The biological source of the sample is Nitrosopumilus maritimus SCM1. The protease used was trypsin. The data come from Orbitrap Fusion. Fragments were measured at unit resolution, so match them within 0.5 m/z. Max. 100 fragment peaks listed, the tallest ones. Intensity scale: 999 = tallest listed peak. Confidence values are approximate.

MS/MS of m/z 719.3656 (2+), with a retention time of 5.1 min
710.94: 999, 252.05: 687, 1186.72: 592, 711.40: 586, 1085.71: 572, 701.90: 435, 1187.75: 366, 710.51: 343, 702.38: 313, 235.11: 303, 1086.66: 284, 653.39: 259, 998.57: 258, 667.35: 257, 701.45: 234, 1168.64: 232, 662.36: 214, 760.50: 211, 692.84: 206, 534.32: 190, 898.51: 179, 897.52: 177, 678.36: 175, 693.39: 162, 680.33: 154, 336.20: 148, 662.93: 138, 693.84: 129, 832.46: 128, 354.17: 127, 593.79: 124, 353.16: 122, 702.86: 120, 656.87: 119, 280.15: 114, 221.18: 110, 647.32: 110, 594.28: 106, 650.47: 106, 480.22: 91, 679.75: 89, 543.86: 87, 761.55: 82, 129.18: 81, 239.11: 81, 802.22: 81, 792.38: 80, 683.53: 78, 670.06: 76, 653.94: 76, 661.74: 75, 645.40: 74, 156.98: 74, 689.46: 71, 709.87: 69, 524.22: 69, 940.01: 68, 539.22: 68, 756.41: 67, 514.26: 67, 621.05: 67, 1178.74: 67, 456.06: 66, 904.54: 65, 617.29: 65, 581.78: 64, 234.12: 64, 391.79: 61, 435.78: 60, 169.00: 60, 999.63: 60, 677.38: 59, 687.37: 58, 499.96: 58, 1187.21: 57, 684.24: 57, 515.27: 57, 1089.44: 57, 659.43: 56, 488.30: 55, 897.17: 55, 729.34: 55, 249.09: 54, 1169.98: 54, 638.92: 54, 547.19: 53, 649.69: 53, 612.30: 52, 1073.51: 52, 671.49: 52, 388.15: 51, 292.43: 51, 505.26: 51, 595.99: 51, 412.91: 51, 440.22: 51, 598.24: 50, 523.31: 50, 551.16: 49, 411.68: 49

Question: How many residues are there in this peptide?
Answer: It has 13 residues.

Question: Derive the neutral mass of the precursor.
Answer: (m/z − 1.00728) × 2 = 1436.717 Da.

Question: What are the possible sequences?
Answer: NHTSTHIINASSR, near certain

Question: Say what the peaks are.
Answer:
m/z 234.12: b2-H2O
m/z 235.11: b2-NH3
m/z 252.05: b2
m/z 336.20: b3-NH3
m/z 353.16: b3
m/z 440.22: b4
m/z 499.96: y9²⁺
m/z 523.31: b5-H2O
m/z 524.22: b5-NH3
m/z 534.32: y5
m/z 593.79: y11²⁺
m/z 647.32: y6
m/z 662.36: y12²⁺
m/z 678.36: b6
m/z 710.51: prec-H2O²⁺
m/z 760.50: y7
m/z 761.55: y7 13C
m/z 897.52: y8
m/z 904.54: b8
m/z 998.57: y9
m/z 999.63: y9 13C
m/z 1085.71: y10
m/z 1086.66: y10 13C
m/z 1168.64: y11-H2O
m/z 1186.72: y11